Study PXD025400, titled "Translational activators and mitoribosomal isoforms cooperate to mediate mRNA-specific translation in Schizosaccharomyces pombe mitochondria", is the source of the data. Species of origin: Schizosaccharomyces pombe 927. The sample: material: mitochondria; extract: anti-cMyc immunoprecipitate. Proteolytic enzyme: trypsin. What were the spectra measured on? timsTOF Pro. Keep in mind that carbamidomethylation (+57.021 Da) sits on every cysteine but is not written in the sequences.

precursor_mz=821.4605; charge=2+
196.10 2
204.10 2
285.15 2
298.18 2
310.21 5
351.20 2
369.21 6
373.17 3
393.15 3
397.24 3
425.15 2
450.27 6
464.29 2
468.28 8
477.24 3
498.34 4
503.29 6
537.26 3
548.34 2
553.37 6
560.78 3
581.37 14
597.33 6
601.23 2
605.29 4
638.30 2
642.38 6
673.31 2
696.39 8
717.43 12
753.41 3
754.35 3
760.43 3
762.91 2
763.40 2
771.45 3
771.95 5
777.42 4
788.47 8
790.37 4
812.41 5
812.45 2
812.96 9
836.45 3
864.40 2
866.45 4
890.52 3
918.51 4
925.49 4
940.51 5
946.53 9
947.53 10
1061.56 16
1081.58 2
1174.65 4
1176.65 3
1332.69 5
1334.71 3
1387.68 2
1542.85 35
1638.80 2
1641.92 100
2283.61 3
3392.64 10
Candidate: VPLSALDGTATILQSR (99%)
Modifications: none; Share of listed intensity explained: 64%; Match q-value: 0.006; Taxon: Schizosaccharomyces pombe; Neutral mass: 1640.906 Da
Explained peaks:
int PLS 298.18
b3 310.21
int PLSA 369.21
b4 397.24
b5-H2O 450.27
b5 468.28
y4 503.29
a6 553.37
b6 581.37
int PLSALD 597.33
b7 696.39
y6 717.43
b8 753.41
y7 788.47
precursor-H2O 2+ 812.45
b9-H2O 836.45
b10 925.49
y9 946.53
y10 1061.56
y11 1174.65
y15 1542.85
precursor 1641.92